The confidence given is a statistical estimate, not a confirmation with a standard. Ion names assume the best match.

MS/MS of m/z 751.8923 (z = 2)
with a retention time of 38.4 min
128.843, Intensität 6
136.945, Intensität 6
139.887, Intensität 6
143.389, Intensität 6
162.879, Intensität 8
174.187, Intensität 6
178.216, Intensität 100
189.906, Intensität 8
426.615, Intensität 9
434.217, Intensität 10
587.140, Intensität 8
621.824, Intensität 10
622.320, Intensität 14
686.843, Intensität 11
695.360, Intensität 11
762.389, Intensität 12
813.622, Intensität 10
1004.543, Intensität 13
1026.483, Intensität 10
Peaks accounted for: 434.217 [y3], 762.389 [y6], 1004.543 [y7], 695.360 [y10++], 621.824 [y9-H2O++], 622.320 [y9-NH3++], 686.843 [y10-NH3++]
Call: LEQQK(+114.04)QTVQMR (strong)
PTMs: a diglycine remnant of ubiquitin on K5
Chemical formula: C61H107N21O21S
Monoisotopic mass: 1501.7671 Da
Bond coverage: 4 of 10
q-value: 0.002
From protein: Hepatocyte growth factor-regulated tyrosine kinase substrate (HGS, O14964)
Location: 547-557
Species: Homo sapiens
Observed mass: 1501.770 Da

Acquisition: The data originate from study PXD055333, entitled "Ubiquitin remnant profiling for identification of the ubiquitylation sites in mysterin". The biological source of the sample is Homo sapiens. Sample details: strain: HEK293T; material: cells; extract: K-ε-GG ubiquitin remnant peptide enrichment. Proteolysis was carried out with trypsin. The peptide ions were fragmented by HCD; the mass spectrometer was Orbitrap Fusion Lumos.